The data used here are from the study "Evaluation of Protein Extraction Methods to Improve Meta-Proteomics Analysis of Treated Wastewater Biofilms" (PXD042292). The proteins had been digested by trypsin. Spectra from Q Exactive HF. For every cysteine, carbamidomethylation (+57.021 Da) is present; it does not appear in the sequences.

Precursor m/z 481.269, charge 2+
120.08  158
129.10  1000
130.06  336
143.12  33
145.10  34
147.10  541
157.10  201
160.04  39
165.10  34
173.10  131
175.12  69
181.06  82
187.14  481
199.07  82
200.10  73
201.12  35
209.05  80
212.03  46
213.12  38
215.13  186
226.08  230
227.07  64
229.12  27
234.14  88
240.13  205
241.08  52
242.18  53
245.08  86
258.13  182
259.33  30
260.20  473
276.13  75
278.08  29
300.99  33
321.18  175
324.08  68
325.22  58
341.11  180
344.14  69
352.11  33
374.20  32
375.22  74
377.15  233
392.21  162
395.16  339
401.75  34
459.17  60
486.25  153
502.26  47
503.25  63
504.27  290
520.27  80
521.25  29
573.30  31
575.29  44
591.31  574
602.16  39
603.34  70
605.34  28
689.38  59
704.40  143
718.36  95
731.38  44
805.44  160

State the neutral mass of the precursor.
M = (m/z − 1.00728) × 2 = 960.523 Da.

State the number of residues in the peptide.
Residue count: 10.

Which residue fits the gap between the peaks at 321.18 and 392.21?
A difference of 71.03 is observed; it matches alanine (A), residue mass 71.04.

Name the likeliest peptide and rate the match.
GVTLAQASSK (high, 99%)

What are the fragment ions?
129.10 = a2, 157.10 = b2, 234.14 = y2, 321.18 = y3, 374.20 = y4-H2O, 392.21 = y4, 502.26 = y5-H2O, 503.25 = y5-NH3, 520.27 = y5, 573.30 = y6-H2O, 591.31 = y6, 704.40 = y7, 805.44 = y8